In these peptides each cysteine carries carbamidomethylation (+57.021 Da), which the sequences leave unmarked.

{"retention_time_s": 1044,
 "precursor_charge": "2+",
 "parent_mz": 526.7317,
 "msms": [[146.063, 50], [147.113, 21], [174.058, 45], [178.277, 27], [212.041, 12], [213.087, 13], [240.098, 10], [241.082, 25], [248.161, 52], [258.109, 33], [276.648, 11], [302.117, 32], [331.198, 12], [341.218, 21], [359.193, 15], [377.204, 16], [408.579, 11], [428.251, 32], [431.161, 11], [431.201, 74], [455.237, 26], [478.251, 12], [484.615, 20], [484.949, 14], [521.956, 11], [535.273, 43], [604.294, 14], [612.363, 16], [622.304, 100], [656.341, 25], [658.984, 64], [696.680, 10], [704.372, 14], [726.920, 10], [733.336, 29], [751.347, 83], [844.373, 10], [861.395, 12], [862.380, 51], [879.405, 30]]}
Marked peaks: 146.063 [a1] | 147.113 [y1] | 174.058 [b1] | 240.098 [int(QE-H2O)] | 248.161 [y2] | 258.109 [int(QE)] | 302.117 [b2] | 359.193 [y3-H2O] | 377.204 [y3] | 431.161 [b3] | 431.201 [y8-H2O^2] | 478.251 [y4] | 535.273 [y5] | 604.294 [y6-H2O] | 622.304 [y6] | 733.336 [y7-H2O] | 751.347 [y7] | 861.395 [y8-H2O] | 862.380 [y8-NH3] | 879.405 [y8]
Likeliest peptide: (+42.01)-MQESGTETK
Conf.: confident
Chemical formula: C41H69N11O19S | Theoretical neutral mass: 1051.4492 Da | Precursor error: -0.3 ppm | Bonds covered: 8 of 8 | Measured neutral mass: 1051.449 Da | Order not fixed by the main ion series: none

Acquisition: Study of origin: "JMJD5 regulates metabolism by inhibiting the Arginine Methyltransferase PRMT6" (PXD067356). Species listed for the study: Homo sapiens and Mus musculus. The sample: genotype: JMJD5 wild type. Proteins were subjected to digestion with trypsin. Note that the data were acquired on Orbitrap Fusion Lumos with HCD fragmentation.